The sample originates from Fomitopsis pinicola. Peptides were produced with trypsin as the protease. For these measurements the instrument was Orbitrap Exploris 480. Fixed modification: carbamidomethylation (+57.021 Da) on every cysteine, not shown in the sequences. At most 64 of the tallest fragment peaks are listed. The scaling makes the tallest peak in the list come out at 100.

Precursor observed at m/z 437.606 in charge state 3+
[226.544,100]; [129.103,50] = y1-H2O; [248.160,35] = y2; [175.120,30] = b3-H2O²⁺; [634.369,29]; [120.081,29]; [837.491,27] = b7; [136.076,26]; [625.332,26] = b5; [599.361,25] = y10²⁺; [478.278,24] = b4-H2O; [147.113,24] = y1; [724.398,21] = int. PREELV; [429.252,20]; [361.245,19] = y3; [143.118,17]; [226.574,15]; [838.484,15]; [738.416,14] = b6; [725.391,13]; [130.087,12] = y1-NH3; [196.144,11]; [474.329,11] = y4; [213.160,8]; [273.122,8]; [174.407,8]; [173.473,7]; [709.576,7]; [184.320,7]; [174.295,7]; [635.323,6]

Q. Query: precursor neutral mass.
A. 1309.796 Da, obtained as 3 × (m/z − 1.00728).

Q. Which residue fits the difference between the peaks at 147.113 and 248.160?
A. gap=101.047; residue=threonine (T); residue mass=101.048

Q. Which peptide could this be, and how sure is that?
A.
#1 LPREELVILTK [0.95]
#2 LPREELVIITK [0.05]

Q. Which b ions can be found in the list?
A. b5, b6 and b7.

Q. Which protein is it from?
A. Aryl-alcohol dehydrogenase (DAEQUDRAFT_728992, A0A165NZ44, Daedalea quercina), residues 85 to 95 (not unique: other genes encoding it, 4).

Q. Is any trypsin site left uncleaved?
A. 1: after R3.